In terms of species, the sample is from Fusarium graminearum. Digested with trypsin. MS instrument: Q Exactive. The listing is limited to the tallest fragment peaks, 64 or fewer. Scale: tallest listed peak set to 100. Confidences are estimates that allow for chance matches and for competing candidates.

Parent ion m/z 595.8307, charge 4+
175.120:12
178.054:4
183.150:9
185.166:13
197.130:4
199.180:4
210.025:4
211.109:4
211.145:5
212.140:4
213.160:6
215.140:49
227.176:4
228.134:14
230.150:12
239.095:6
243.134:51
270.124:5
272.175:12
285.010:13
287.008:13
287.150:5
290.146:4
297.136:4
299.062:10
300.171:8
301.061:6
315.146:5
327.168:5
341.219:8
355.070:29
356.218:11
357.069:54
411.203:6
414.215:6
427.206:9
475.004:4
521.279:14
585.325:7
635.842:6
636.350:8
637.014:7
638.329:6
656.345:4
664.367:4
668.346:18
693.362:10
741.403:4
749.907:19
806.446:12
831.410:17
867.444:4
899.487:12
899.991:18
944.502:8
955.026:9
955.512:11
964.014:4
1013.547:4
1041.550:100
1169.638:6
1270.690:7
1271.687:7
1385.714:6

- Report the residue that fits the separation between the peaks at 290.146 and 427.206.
  Here the gap is 137.060, a match for histidine (H) with its residue mass of 137.059.

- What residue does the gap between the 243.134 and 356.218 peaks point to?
  The spacing of 113.084 matches leucine or isoleucine (L/I), whose residue mass is 113.084.

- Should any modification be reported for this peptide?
  None to report.

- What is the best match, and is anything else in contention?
  IEIVQWLLDTKPLYAGIHDR, 99%

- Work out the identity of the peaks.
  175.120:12 y1
178.054:4 ?
183.150:9 int. PL-CO
185.166:13 int. IV-CO
197.130:4 ?
199.180:4 int. LL-CO
210.025:4 ?
211.109:4 ?
211.145:5 int. PL
212.140:4 int. TK-H2O
213.160:6 int. IV
215.140:49 a2
227.176:4 int. LL
228.134:14 int. VQ
230.150:12 int. TK
239.095:6 ?
243.134:51 b2
270.124:5 ?
272.175:12 int. WL-CO
285.010:13 ?
287.008:13 ?
287.150:5 int. QW-CO
290.146:4 y2
297.136:4 ?
299.062:10 ?
300.171:8 int. WL
301.061:6 ?
315.146:5 int. QW
327.168:5 ?
341.219:8 int. IVQ
355.070:29 ?
356.218:11 b3
357.069:54 ?
411.203:6 ?
414.215:6 int. VQW
427.206:9 y3
475.004:4 ?
521.279:14 y9++
585.325:7 y10++
635.842:6 y11++
636.350:8 ?
637.014:7 ?
638.329:6 ?
656.345:4 ?
664.367:4 ?
668.346:18 y6
693.362:10 y12++
741.403:4 ?
749.907:19 y13++
806.446:12 y14++
831.410:17 y7
867.444:4 ?
899.487:12 y15++
899.991:18 y15++ iso1
944.502:8 y8
955.026:9 ?
955.512:11 ?
964.014:4 ?
1013.547:4 ?
1041.550:100 y9
1169.638:6 y10
1270.690:7 y11
1271.687:7 y11 iso1
1385.714:6 y12